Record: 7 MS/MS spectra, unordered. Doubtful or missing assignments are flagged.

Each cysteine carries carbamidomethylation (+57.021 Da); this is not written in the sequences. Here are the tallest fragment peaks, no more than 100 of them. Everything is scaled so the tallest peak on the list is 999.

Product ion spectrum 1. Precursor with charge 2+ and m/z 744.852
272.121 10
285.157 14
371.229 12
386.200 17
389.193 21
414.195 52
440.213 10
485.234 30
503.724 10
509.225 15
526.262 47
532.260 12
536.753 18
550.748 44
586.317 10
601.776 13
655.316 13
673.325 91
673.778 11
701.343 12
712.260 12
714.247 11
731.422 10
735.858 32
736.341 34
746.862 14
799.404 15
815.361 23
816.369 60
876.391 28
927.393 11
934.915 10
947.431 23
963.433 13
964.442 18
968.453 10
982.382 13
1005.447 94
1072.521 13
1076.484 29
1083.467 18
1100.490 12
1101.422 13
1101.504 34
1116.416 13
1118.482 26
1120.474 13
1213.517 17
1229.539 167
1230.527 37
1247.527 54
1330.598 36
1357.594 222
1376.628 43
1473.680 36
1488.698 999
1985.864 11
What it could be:
1. KLEGDASDFHEQI - 0.99
Fragment annotation: 371.229 is b3, 509.225 is y4-NH3, 526.262 is y4, 550.748 is b10++, 655.316 is y5-H2O, 673.325 is y5, 701.343 is b7, 735.858 is p-H2O++, 736.341 is p-NH3++, 816.369 is b8, 963.433 is b9, 1083.467 is b10-NH3, 1100.490 is b10, 1118.482 is y10, 1229.539 is b11, 1247.527 is y11, 1357.594 is b12, 1488.698 is p

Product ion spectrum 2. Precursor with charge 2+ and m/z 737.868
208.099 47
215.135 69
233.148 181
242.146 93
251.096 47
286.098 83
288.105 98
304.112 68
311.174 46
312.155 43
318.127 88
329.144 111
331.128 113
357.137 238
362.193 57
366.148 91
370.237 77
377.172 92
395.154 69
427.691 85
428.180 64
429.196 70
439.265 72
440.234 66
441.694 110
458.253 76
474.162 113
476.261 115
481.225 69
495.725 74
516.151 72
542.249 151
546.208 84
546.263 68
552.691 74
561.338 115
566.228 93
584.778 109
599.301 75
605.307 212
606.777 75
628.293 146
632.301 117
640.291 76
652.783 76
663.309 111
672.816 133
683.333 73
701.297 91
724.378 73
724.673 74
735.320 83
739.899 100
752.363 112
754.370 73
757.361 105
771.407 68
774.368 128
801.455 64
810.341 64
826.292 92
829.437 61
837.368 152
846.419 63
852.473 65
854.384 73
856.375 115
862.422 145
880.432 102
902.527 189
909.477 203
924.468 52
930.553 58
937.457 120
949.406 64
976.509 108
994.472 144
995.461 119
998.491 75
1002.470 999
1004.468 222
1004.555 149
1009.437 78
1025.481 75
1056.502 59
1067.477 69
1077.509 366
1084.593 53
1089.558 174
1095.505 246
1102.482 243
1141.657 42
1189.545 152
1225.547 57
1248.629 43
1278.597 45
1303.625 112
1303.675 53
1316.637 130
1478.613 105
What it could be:
1. LQPHEFQGGTFTI - 0.99
Fragment annotation: 233.148 is y2, 242.146 is b2, 458.253 is b4-H2O, 476.261 is b4, 605.307 is b5, 663.309 is b12-H2O++, 672.816 is y12-NH3++, 724.378 is a6, 752.363 is b6, 862.422 is b7-H2O, 880.432 is b7, 937.457 is b8, 994.472 is b9, 1077.509 is b10-H2O, 1095.505 is b10, 1225.547 is b11-NH3

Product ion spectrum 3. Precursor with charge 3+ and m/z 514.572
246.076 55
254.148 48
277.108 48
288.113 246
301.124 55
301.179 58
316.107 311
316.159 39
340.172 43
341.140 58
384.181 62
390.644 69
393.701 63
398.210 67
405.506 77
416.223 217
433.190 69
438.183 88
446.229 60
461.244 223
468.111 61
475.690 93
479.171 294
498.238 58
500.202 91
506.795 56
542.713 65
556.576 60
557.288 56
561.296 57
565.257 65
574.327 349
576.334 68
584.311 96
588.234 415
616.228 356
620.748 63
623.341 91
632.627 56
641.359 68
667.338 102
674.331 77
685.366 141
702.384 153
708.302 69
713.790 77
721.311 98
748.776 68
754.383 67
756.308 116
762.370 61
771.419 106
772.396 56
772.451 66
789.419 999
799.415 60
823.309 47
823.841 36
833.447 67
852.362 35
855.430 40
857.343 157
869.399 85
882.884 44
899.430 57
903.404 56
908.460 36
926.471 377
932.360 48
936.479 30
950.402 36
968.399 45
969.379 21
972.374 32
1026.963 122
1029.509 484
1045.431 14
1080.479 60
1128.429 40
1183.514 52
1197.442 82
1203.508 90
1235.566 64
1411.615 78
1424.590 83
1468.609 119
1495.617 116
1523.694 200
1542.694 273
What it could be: no reliable match

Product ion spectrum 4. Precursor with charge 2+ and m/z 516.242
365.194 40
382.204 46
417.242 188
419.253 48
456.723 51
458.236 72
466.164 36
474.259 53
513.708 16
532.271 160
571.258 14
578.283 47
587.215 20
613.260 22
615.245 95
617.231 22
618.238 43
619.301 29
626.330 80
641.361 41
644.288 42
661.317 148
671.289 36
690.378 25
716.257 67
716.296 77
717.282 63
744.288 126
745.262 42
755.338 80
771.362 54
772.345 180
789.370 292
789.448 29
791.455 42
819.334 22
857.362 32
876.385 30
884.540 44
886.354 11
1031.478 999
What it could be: no peptide assigned

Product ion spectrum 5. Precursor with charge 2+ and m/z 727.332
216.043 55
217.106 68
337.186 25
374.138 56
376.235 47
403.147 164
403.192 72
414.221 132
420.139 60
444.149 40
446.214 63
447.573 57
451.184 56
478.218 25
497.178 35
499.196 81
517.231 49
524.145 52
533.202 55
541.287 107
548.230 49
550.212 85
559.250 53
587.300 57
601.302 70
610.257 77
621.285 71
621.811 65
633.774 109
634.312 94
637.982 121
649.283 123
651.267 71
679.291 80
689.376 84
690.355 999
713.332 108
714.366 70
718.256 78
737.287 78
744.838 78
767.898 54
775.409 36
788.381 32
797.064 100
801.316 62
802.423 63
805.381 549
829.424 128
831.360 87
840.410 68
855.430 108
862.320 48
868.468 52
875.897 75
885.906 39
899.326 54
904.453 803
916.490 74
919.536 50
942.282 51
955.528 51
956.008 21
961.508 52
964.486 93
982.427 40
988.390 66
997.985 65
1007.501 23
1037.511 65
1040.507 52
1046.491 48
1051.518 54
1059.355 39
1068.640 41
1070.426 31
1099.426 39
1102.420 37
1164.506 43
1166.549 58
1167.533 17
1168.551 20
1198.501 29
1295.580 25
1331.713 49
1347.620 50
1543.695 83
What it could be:
1. ASEDFVDPW(+31.99)TVR - 0.85
2. another sequence or form - 0.15
Fragment annotation: 403.147 is b4, 403.192 is y6++, 550.212 is b5, 621.285 is a6, 649.283 is b6, 690.355 is y5, 805.381 is y6, 904.453 is y7, 1051.518 is y8, 1166.549 is y9, 1295.580 is y10

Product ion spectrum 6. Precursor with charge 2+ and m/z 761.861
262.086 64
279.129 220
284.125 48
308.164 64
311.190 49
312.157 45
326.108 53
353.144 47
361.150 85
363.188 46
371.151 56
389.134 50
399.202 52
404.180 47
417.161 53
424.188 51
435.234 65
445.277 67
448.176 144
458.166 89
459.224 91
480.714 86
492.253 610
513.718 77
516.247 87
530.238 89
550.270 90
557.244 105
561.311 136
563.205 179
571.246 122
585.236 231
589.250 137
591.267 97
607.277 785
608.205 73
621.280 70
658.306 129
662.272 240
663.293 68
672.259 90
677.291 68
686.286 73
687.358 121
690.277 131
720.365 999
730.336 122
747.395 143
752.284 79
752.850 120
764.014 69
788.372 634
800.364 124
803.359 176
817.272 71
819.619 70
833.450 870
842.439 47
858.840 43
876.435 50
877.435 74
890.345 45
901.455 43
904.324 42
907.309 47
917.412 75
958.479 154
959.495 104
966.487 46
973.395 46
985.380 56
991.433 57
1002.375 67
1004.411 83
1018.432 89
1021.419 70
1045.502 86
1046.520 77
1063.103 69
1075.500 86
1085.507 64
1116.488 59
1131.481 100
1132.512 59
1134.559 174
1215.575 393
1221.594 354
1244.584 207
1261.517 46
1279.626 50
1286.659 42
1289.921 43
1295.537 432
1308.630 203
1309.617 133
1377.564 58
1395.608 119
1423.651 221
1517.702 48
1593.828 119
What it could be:
1. VDSSN(-17.03)GFLIDGYPR - 0.70
2. another sequence or form - 0.30
Fragment annotation: 284.125 is b3-H2O, 371.151 is b4-H2O, 435.234 is y3, 492.253 is y4, 607.277 is y5, 672.259 is b7-H2O, 690.277 is b7, 720.365 is y6, 752.850 is p-H2O++, 803.359 is b8, 833.450 is y7, 1134.559 is y10, 1221.594 is y11, 1308.630 is y12, 1423.651 is y13

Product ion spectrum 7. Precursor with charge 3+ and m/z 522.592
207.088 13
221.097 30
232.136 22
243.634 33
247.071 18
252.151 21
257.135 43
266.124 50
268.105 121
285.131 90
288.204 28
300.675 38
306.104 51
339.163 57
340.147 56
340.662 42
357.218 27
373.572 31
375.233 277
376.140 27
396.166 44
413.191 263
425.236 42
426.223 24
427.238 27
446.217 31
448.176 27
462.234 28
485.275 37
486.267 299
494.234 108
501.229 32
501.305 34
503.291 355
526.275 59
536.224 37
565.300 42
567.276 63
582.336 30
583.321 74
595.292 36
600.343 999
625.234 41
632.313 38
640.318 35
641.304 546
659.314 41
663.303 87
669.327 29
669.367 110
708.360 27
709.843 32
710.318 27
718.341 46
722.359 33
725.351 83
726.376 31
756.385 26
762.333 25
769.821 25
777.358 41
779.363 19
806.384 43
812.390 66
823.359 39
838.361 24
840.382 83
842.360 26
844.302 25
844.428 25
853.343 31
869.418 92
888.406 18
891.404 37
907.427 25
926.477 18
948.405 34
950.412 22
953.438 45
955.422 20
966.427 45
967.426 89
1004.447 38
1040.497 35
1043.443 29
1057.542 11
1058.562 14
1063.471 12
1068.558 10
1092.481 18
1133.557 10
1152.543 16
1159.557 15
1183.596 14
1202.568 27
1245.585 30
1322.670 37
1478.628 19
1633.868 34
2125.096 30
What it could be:
1. FHQLDIDD(-18.01)PQSIR - 0.80
2. FHQLDID(-18.01)DPQSIR - 0.05
Fragment annotation for the leading candidate: 243.634 is y4-NH3++, 252.151 is y4++, 257.135 is a2, 266.124 is internal HQ, 285.131 is b2, 288.204 is y2, 300.675 is y5++, 357.218 is y3-H2O, 375.233 is y3, 396.166 is b3-NH3, 413.191 is b3, 485.275 is y4-H2O, 486.267 is y4-NH3, 494.234 is internal HQLD, 503.291 is y4, 526.275 is b4, 582.336 is y5-H2O, 583.321 is y5-NH3, 600.343 is y5, 632.313 is y11-H2O++, 641.304 is b5, 709.843 is y12++, 812.390 is y7, 869.418 is b7, 948.405 is b8-H2O, 966.427 is b8, 1040.497 is y9, 1063.471 is b9

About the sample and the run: Organism(s): Mus musculus. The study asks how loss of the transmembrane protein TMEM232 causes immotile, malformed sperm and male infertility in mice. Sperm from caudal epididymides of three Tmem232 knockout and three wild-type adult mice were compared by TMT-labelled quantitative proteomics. Proteins were proteolysed with trypsin. Mass spectrometer: timsTOF Pro. Fragment m/z values are singly charged equivalents where a charge could be assigned, and as recorded otherwise.